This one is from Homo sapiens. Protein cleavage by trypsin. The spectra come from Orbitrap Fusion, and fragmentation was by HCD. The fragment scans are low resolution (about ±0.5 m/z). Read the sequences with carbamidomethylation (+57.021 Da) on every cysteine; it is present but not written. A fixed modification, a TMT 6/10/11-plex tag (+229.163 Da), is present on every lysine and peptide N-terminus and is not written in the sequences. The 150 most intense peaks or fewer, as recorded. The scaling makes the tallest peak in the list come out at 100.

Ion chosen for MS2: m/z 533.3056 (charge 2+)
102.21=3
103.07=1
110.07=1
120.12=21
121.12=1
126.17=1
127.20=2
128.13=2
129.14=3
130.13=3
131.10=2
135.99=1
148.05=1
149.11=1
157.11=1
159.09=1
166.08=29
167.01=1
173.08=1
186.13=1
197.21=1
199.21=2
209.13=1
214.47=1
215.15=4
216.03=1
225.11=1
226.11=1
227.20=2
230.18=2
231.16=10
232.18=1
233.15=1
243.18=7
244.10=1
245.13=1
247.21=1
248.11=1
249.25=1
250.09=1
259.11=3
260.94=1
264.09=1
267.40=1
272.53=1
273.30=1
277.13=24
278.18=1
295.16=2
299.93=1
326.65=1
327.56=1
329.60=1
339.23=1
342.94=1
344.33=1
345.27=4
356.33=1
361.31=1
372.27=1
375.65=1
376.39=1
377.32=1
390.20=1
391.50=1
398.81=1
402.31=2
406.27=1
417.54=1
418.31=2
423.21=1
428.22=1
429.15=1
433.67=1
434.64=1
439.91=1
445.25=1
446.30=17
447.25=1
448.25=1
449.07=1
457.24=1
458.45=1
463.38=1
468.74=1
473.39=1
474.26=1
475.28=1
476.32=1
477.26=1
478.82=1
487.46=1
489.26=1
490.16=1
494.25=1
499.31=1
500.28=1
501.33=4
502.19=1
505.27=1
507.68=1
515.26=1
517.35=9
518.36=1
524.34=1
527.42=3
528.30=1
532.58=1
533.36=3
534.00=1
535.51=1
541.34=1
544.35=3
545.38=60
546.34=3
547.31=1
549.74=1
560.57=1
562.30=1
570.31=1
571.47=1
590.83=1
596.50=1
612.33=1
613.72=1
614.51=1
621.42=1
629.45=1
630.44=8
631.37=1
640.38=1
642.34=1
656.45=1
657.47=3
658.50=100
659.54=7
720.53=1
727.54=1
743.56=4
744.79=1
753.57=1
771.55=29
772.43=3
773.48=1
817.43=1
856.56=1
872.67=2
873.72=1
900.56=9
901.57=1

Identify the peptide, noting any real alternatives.
DTVLLEF (confidence 99%)

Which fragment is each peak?
120.12 = immonium F; 166.08 = y1; 277.13 = y2-H2O; 345.27 = b1; 446.30 = b2; 447.25 = b2 isotope; 517.35 = a3; 527.42 = b3-H2O; 528.30 = b3-H2O isotope; 545.38 = b3; 546.34 = b3 isotope; 630.44 = a4; 658.50 = b4; 659.54 = b4 isotope; 743.56 = a5; 771.55 = b5; 772.43 = b5 isotope; 900.56 = b6; 901.57 = b6 isotope

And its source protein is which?
Protein disulfide-isomerase A4 (PDIA4, P13667), residues 80 to 86.